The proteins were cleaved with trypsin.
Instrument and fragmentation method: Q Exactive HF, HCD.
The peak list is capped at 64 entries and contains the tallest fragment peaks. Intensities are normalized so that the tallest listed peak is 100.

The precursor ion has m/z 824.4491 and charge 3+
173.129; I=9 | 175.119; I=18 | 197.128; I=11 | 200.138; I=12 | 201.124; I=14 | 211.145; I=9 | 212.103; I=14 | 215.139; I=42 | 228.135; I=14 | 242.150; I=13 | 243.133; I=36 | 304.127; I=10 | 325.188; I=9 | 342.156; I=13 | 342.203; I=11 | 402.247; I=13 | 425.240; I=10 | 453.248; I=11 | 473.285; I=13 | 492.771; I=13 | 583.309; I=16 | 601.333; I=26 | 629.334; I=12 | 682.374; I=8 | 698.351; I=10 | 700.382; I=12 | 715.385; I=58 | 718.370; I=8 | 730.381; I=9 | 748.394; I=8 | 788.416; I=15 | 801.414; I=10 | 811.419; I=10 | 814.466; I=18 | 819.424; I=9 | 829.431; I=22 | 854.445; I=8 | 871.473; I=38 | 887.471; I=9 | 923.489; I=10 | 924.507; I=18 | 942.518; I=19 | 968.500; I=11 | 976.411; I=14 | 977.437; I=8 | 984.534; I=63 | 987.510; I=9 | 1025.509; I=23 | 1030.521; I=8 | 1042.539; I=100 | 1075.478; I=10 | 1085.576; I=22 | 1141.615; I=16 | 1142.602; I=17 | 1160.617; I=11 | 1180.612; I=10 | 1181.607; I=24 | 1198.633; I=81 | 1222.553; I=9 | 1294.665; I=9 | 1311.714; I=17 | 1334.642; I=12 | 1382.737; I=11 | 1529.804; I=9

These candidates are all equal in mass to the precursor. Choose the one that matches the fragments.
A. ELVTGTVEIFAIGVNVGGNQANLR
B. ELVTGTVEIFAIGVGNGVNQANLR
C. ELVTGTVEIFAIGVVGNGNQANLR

The answer is B. b and y ions that find a matching peak: 17 for A, 19 for B and 17 for C.

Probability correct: 99%
Peak identities: y1 175.119, y3 402.247, y4 473.285, y5 601.333, y6 715.385, y7 814.466, y8 871.473, y10 1042.539, y11 1141.615, y12 1198.633, y13 1311.714, y14 1382.737, y15 1529.804, b2 243.133, b3 342.203, b7 700.382, b8 829.431, b9 942.518, b11 1160.617, y6-NH3 698.351, y8-NH3 854.445, y9-NH3 968.500, y10-NH3 1025.509, y12-NH3 1181.607, y13-NH3 1294.665, b4-H2O 425.240, b6-H2O 583.309, b7-H2O 682.374, b8-H2O 811.419, b9-H2O 924.507, b11-H2O 1142.602, a2 215.139, int(VT-CO) 173.129, int(NL-CO) 200.138, int(VT) 201.124, int(NL) 228.135, int(AIG) 242.150